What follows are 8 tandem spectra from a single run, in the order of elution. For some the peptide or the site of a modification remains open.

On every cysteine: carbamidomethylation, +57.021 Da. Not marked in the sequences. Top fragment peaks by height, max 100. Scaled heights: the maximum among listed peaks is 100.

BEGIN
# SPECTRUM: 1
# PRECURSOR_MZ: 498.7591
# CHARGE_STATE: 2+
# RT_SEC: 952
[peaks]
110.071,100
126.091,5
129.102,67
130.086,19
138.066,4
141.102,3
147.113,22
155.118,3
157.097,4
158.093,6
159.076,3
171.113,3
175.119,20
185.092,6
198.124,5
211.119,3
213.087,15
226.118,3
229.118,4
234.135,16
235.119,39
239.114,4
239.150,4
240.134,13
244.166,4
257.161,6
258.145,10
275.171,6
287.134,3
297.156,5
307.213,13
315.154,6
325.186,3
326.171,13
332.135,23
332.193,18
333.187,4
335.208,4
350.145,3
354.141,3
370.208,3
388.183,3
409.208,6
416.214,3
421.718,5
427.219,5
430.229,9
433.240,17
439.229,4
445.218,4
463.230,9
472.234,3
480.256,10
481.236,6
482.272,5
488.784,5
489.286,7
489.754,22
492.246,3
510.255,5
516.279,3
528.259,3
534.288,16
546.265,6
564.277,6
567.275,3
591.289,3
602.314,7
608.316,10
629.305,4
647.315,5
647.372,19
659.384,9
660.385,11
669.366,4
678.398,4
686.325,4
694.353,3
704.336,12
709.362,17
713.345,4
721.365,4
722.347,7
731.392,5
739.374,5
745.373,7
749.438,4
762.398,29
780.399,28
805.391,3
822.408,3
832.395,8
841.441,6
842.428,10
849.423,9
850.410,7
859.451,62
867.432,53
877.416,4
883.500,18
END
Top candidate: HPDLTTGQK (99%)
From protein: Protein FAM216A (FAM216A, Q8WUB2) | Location: 103-111 | Taxon: Homo sapiens | Order not fixed by the main ion series: none
Marked peaks: {"110.071": "H immonium", "129.102": "y1-H2O", "130.086": "y1-NH3", "147.113": "y1", "159.076": "internal-TG", "185.092": "internal-PD-CO", "213.087": "internal-PD", "229.118": "internal-DL", "235.119": "b2", "257.161": "y2-H2O", "258.145": "y2-NH3", "275.171": "y2", "287.134": "internal-TGQ", "326.171": "internal-PDL", "332.135": "b3-H2O", "332.193": "y3", "350.145": "b3", "388.183": "internal-TTGQ", "416.214": "y4-NH3", "421.718": "y8-NH3++", "427.219": "internal-PDLT", "430.229": "y8++", "433.240": "y4", "445.218": "b4-H2O", "463.230": "b4", "489.754": "precursor-H2O++", "516.279": "y5-H2O", "534.288": "y5", "546.265": "b5-H2O", "564.277": "b5", "647.315": "b6-H2O", "647.372": "y6", "694.353": "a7", "704.336": "b7-H2O", "722.347": "b7", "745.373": "y7-NH3", "762.398": "y7", "822.408": "a8", "832.395": "b8-H2O", "841.441": "y8-H2O", "842.428": "y8-NH3", "850.410": "b8", "859.451": "y8"}

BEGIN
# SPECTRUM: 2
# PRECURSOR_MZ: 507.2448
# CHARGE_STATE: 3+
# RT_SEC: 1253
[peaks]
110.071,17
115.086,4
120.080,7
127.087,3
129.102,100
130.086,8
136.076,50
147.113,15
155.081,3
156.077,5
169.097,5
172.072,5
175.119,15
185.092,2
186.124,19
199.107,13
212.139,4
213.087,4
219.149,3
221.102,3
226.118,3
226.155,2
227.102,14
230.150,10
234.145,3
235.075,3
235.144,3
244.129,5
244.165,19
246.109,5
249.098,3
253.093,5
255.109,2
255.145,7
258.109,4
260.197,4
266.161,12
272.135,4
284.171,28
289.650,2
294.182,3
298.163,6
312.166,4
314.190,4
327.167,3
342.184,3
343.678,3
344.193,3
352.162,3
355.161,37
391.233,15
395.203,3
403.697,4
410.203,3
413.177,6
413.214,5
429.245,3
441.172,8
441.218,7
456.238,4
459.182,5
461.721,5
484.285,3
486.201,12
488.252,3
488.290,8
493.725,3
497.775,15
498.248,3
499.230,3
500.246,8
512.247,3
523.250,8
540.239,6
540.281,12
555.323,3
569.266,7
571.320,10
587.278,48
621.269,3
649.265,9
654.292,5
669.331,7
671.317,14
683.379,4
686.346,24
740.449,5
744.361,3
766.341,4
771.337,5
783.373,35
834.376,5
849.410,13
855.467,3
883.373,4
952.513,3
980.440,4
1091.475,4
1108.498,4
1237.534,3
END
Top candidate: GKPEQMYVSSEHK (99%)
From protein: BLOC-2 complex member HPS5 (HPS5, Q9UPZ3) | Location: 110-122 | Taxon: Homo sapiens | Order not fixed by the main ion series: G1-K2, P3-E4
Marked peaks: {"110.071": "H immonium", "129.102": "y1-H2O", "130.086": "y1-NH3", "136.076": "Y immonium", "147.113": "y1", "169.097": "b2-NH3", "186.124": "b2", "266.161": "y2-H2O", "284.171": "y2", "343.678": "y6++", "355.161": "internal-PEQ", "395.203": "y3-H2O", "413.214": "y3", "441.172": "internal-SSEH", "486.201": "internal-PEQM", "500.246": "y4", "523.250": "b5-NH3", "540.281": "b5", "569.266": "y5-H2O", "587.278": "y5", "649.265": "internal-PEQMY", "654.292": "b6-NH3", "671.317": "b6", "686.346": "y6", "834.376": "b7", "849.410": "y7", "1091.475": "y9-NH3", "1108.498": "y9"}

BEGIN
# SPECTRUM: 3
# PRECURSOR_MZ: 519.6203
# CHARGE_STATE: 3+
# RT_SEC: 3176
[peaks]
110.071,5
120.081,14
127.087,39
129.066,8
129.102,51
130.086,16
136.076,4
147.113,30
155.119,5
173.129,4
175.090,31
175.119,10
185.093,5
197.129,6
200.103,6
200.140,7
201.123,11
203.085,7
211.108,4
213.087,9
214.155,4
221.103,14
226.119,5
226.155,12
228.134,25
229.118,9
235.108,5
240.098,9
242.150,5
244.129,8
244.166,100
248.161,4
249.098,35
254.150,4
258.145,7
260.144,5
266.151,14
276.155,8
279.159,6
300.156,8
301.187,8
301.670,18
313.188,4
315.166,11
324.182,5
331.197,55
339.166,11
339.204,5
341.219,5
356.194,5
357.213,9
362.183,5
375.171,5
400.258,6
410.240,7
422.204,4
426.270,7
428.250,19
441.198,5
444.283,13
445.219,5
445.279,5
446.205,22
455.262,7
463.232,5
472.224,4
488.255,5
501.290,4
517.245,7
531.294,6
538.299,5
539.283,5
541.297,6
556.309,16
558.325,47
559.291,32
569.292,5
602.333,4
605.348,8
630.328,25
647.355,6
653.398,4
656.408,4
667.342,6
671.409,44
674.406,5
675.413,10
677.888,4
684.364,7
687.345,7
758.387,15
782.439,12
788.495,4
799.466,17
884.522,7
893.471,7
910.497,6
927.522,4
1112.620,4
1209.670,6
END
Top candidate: AMKDLAQQINLSPK (99%)
From protein: Piwi-like protein 2 (PIWIL2, Q8TC59) | Location: 513-526 | Taxon: Homo sapiens | Order not fixed by the main ion series: A1-M2, K3-D4
Marked peaks: {"129.102": "y1-H2O", "130.086": "y1-NH3", "147.113": "y1", "173.129": "internal-LS-CO", "175.090": "a2", "185.093": "internal-SP", "200.103": "internal-AQ", "200.140": "internal-IN-CO", "201.123": "internal-LS", "203.085": "b2", "214.155": "internal-QI-CO", "226.155": "y2-H2O", "228.134": "internal-IN", "229.118": "internal-DL", "242.150": "internal-QI", "244.129": "internal-KD", "244.166": "y2", "260.144": "internal-MK", "300.156": "internal-DLA", "313.188": "y3-H2O", "315.166": "internal-NLS", "331.197": "y3", "341.219": "internal-INL", "356.194": "internal-QIN", "357.213": "internal-KDL", "375.171": "internal-MKD", "426.270": "y4-H2O", "428.250": "internal-KDLA", "444.283": "y4", "446.205": "b4", "455.262": "y8-H2O++", "488.255": "internal-MKDL", "531.294": "a5", "541.297": "y5-NH3", "558.325": "y5", "559.291": "b5", "602.333": "a6", "630.328": "b6", "653.398": "y6-H2O", "671.409": "y6", "677.888": "y12++", "758.387": "b7", "782.439": "y7-NH3", "799.466": "y7", "910.497": "y8-NH3", "927.522": "y8"}

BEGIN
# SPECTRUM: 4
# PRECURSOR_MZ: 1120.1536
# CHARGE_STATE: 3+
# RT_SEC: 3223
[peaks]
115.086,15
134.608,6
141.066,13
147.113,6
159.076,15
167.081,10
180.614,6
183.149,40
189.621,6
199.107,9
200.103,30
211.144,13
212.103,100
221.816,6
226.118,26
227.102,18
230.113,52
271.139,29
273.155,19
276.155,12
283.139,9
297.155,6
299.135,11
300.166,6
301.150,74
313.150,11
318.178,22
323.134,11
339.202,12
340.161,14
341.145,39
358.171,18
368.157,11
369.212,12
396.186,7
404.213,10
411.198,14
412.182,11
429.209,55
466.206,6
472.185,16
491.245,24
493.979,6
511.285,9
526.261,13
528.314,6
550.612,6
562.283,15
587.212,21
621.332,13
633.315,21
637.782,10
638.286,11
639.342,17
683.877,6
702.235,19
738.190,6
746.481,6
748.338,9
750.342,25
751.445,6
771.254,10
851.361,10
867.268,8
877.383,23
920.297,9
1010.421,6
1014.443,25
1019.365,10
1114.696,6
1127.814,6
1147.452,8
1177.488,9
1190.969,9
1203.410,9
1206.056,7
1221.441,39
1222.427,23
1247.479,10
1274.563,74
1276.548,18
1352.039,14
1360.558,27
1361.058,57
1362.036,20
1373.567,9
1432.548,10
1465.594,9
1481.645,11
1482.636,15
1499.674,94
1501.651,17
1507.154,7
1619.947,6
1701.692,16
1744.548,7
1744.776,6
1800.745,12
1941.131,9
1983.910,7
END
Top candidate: ASAAQPIPENMDN[+0.9840]SMVSDPQPYHEDAASGAEK (50%) or ASAAQPIPEN[+0.9840]MDNSMVSDPQPYHEDAASGAEK (45%)
From protein: Acrosomal protein KIAA1210 (KIAA1210, Q9ULL0) | Location: 631-662 | Taxon: Homo sapiens
Marked peaks, assuming the first: {"141.066": "b2-H2O", "147.113": "y1", "159.076": "b2", "183.149": "internal-PI-CO", "199.107": "internal-PE-CO", "200.103": "internal-AQ", "211.144": "internal-PI", "212.103": "b3-H2O", "226.118": "internal-QP", "227.102": "internal-PE", "230.113": "b3", "271.139": "internal-AAQ", "273.155": "a4", "276.155": "y2", "283.139": "b4-H2O", "297.155": "internal-AQP", "301.150": "b4", "323.134": "internal-PEN-H2O", "339.202": "internal-QPI", "341.145": "internal-PEN", "358.171": "internal-SAAQ", "404.213": "y4", "411.198": "b5-H2O", "412.182": "b5-NH3", "429.209": "b5", "472.185": "internal-PENM", "491.245": "y5", "526.261": "b6", "562.283": "y6", "587.212": "internal-PENMD", "621.332": "b7-H2O", "633.315": "y7", "637.782": "y12++", "638.286": "y12++ 13C", "639.342": "b7", "702.235": "internal-PENMDN[+0.9840]", "748.338": "y8", "750.342": "y14++", "851.361": "y16++", "877.383": "y9", "1014.443": "y10", "1274.563": "y12", "1352.039": "y25-NH3++", "1360.558": "y25++", "1361.058": "y25++ 13C", "1482.636": "y14-NH3", "1499.674": "y14"}

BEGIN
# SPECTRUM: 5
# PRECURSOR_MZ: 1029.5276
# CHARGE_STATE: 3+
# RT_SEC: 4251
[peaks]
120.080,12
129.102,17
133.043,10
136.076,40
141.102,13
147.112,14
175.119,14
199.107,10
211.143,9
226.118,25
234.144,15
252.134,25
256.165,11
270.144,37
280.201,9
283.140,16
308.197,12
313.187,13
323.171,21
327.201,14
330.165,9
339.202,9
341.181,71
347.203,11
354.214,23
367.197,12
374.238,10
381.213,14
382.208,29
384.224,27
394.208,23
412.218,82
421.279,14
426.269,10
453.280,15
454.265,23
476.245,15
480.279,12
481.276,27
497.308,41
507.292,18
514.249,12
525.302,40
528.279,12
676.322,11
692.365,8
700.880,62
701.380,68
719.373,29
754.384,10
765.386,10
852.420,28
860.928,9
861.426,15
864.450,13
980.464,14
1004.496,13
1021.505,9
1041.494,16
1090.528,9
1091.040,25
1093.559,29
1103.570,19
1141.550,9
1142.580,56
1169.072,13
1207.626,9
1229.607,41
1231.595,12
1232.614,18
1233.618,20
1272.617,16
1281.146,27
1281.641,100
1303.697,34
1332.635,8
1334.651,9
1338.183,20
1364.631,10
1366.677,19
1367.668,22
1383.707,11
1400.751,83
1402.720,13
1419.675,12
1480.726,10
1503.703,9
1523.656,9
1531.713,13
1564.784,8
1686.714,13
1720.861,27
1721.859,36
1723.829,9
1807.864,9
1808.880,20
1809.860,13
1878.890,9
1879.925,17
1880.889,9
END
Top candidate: APTAALPQGVVMAASPGSLHSPQQLAEEATR via the M+1 peak (85%)
From protein: cAMP-responsive element modulator (CREM, Q03060) | Location: 257-287 | Taxon: Homo sapiens | Order not fixed by the main ion series: A1-T3, Q8-S15, P16-L19, P22-L25, A26-E27, A29-T30
Marked peaks: {"141.102": "a2", "175.119": "y1", "252.134": "b3-H2O", "256.165": "internal-AAL", "270.144": "b3", "283.140": "internal-PQG", "313.187": "a4", "323.171": "b4-H2O", "339.202": "internal-LPQ", "341.181": "b4", "347.203": "y3", "382.208": "internal-PQGV", "384.224": "a5", "394.208": "b5-H2O", "412.218": "b5", "454.265": "internal-PTAAL", "476.245": "y4", "481.276": "internal-PQGVV", "497.308": "a6", "507.292": "b6-H2O", "525.302": "b6", "676.322": "y6", "852.420": "y16-NH3++", "860.928": "y16++", "861.426": "y16++ 13C", "1142.580": "y10", "1229.607": "y11", "1232.614": "y24++", "1272.617": "y25-NH3++", "1281.146": "y25++", "1281.641": "y25++ 13C", "1366.677": "y12", "1720.861": "y16", "1721.859": "y16 13C"}

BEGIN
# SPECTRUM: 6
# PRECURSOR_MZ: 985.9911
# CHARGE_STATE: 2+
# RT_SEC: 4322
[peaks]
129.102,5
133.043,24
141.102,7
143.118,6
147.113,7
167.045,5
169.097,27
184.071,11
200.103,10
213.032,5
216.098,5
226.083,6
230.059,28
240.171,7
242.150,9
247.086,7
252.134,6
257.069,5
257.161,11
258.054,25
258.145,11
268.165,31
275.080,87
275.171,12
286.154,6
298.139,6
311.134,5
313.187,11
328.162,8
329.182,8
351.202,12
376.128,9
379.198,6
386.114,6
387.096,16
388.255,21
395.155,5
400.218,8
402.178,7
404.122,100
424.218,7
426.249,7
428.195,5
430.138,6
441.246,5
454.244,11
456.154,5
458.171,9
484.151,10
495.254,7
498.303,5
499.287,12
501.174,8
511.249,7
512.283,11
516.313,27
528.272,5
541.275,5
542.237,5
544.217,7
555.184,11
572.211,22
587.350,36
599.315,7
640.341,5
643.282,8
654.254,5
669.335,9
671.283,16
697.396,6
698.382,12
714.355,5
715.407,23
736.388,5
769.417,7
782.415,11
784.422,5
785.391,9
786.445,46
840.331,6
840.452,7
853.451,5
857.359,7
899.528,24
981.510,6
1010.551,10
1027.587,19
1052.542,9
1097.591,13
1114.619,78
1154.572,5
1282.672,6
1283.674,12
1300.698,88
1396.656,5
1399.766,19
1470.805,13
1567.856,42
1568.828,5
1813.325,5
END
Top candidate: CNEPAVWSQLAQAQLQK (99%)
From protein: Clathrin heavy chain 2 (CLTCL1, P53675) | Location: 1102-1118 | Taxon: Homo sapiens | Order not fixed by the main ion series: C1-N2
Marked peaks: {"129.102": "y1-H2O", "133.043": "a1", "141.102": "internal-PA-CO", "147.113": "y1", "169.097": "internal-PA", "200.103": "internal-AQ", "216.098": "internal-SQ", "242.150": "internal-QL", "247.086": "a2", "257.069": "b2-H2O", "257.161": "y2-H2O", "258.054": "b2-NH3", "258.145": "y2-NH3", "268.165": "internal-PAV", "275.080": "b2", "275.171": "y2", "286.154": "internal-VW", "298.139": "internal-EPA", "313.187": "internal-QLA", "328.162": "internal-QAQ", "329.182": "internal-SQL", "376.128": "a3", "386.114": "b3-H2O", "387.096": "b3-NH3", "388.255": "y3", "400.218": "internal-SQLA", "402.178": "internal-WSQ", "404.122": "b3", "441.246": "internal-QLAQ", "454.244": "internal-PAVW", "484.151": "b4-NH3", "498.303": "y4-H2O", "499.287": "y4-NH3", "501.174": "b4", "516.313": "y4", "541.275": "internal-PAVWS", "544.217": "a5", "555.184": "b5-NH3", "572.211": "b5", "587.350": "y5", "643.282": "a6", "654.254": "b6-NH3", "669.335": "internal-PAVWSQ", "671.283": "b6", "698.382": "y6-NH3", "715.407": "y6", "769.417": "y7-NH3", "786.445": "y7", "840.331": "b7-NH3", "857.359": "b7", "899.528": "y8", "1010.551": "y9-NH3", "1027.587": "y9", "1097.591": "y10-NH3", "1114.619": "y10", "1283.674": "y11-NH3", "1300.698": "y11", "1399.766": "y12", "1470.805": "y13", "1567.856": "y14"}

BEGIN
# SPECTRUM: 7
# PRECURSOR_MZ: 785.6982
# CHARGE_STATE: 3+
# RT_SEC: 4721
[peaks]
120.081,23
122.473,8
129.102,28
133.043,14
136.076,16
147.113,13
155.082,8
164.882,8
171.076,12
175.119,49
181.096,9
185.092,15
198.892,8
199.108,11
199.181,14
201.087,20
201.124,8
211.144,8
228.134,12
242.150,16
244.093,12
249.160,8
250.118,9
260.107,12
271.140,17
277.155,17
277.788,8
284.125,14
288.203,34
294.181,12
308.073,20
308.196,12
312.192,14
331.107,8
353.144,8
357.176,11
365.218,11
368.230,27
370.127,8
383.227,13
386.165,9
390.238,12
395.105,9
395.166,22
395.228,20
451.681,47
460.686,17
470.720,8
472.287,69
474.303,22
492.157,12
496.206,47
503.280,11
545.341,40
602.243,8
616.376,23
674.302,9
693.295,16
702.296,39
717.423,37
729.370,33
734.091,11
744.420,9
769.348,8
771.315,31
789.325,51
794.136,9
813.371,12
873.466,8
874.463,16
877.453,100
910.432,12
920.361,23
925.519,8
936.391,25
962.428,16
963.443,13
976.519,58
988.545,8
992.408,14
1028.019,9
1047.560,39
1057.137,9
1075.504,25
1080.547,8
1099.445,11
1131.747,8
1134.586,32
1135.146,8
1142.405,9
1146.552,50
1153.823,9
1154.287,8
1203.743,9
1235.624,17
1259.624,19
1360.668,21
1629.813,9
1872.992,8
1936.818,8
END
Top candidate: CM[+15.9949]SPPISMAETSAVCTAASVIR (99%)
From protein: 2-hydroxyacyl-CoA lyase 1 (HACL1, Q9UJ83) | Location: 190-211 | Taxon: Homo sapiens | Order not fixed by the main ion series: C1-M2, P5-I6, A9-E10, S19-V20
Marked peaks: {"133.043": "a1", "175.119": "y1", "288.203": "y2", "308.073": "b2", "308.196": "internal-PPI", "331.107": "b3-CH4SO", "395.105": "b3", "395.228": "internal-SPPI", "474.303": "y4", "492.157": "b4", "545.341": "y5", "616.376": "y6", "674.302": "a6", "702.296": "b6", "717.423": "y7", "771.315": "b7-H2O", "789.325": "b7", "877.453": "y8", "920.361": "b8", "976.519": "y9", "1047.560": "y10", "1134.586": "y11", "1235.624": "y12"}

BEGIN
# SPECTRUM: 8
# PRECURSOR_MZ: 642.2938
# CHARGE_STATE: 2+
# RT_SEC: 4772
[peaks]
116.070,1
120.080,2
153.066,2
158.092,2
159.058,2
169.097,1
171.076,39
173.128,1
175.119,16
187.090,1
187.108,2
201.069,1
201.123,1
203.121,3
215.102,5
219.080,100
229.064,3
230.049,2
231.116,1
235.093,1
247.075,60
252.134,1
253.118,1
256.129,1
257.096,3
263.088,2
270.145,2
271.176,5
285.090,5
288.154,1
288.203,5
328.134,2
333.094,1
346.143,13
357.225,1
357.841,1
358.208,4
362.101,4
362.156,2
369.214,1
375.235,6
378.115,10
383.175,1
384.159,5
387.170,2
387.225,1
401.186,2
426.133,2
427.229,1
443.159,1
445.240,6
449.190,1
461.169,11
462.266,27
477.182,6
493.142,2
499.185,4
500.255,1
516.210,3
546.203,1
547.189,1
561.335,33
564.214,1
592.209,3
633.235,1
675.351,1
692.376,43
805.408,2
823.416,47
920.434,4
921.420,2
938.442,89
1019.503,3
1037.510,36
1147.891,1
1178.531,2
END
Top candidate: DMVDMMVSSIR (99%)
From protein: Phosducin-like protein 2 (PDCL2, Q8N4E4) | Location: 213-223 | Taxon: Homo sapiens | Order not fixed by the main ion series: D1-M2
Marked peaks: {"158.092": "y1-NH3", "169.097": "internal-VS-H2O", "173.128": "internal-SI-CO", "175.119": "y1", "187.108": "internal-VS", "201.123": "internal-SI", "203.121": "internal-MV-CO", "215.102": "internal-VD", "219.080": "a2", "229.064": "b2-H2O", "231.116": "internal-MV", "235.093": "internal-MM-CO", "247.075": "b2", "263.088": "internal-MM", "270.145": "internal-SSI-H2O", "271.176": "y2-NH3", "288.154": "internal-SSI", "288.203": "y2", "328.134": "b3-H2O", "346.143": "b3", "357.225": "y3-H2O", "358.208": "y3-NH3", "362.156": "internal-MMV", "375.235": "y3", "378.115": "internal-DMM", "387.225": "internal-VSSI", "443.159": "b4-H2O", "445.240": "y4-NH3", "449.190": "internal-MMVS", "461.169": "b4", "462.266": "y4", "477.182": "internal-MVDM", "561.335": "y5", "564.214": "a5", "592.209": "b5", "675.351": "y6-NH3", "692.376": "y6", "805.408": "y7-H2O", "823.416": "y7", "920.434": "y8-H2O", "921.420": "y8-NH3", "938.442": "y8", "1019.503": "y9-H2O", "1037.510": "y9"}

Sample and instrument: This one is from Homo sapiens. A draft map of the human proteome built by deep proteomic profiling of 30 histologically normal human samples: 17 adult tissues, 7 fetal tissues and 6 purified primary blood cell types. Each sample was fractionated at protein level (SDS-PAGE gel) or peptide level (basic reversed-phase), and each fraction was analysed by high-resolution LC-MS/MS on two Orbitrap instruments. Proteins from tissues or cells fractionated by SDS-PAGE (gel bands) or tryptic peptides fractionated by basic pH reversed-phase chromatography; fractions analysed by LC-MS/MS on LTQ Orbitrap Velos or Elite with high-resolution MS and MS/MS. Sample details: clinical group: histologically normal; time: adult; material: testis; extract: basic reversed-phase peptide fractionation; method: basic reversed-phase fractionation, LTQ Orbitrap Elite; fraction: 18. Enzyme used for proteolysis: trypsin. Fragmentation = HCD.